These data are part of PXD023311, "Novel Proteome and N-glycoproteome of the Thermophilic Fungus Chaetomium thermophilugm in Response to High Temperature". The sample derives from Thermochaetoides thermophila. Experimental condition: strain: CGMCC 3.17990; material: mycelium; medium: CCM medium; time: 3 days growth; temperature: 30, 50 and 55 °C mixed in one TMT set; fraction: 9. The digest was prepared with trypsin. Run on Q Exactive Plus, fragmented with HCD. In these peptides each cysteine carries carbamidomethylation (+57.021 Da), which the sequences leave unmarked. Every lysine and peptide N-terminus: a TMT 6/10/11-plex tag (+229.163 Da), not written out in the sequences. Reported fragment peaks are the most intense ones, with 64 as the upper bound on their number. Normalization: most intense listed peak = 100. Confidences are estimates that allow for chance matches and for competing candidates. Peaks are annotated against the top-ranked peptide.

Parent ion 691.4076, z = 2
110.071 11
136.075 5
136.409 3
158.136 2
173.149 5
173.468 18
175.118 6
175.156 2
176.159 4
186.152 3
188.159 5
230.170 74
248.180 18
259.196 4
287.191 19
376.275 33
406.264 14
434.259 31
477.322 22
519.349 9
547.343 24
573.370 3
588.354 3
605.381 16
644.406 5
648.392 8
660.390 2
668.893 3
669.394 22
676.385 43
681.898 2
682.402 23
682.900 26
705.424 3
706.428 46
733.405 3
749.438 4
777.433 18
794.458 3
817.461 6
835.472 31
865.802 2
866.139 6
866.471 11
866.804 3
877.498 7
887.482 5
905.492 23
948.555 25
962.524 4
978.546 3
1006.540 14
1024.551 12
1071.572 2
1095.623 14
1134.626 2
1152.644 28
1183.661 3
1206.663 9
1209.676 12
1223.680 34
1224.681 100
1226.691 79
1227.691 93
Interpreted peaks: whole tag at 230.170 | a1 at 259.196 | b1 at 287.191 | y1 at 376.275 | a2 at 406.264 | b2 at 434.259 | y2 at 477.322 | a3 at 519.349 | b3 at 547.343 | y3-NH3 at 588.354 | y3 at 605.381 | a4 at 648.392 | b4 at 676.385 | precursor-H2O 2+ at 682.402 | precursor-NH3 2+ at 682.900 | y4 at 706.428 | a5 at 749.438 | b5 at 777.433 | y5-H2O at 817.461 | y5 at 835.472 | a6 at 877.498 | b6-H2O at 887.482 | b6 at 905.492 | y6 at 948.555 | a7 at 978.546 | b7 at 1006.540 | y7 at 1095.623
Candidates:
- GFLETQTK | 99%
Calculated monoisotopic mass: 1380.8019 Da
Share of listed intensity explained: 51%
Bonds covered: 7 of 7
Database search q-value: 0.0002
Protein match: Cyclin dependent-like protein (CTHT_0002560, G0RZD3)
Residues: 215-222
Organism: Chaetomium thermophilum
Order not fixed by the main ion series: none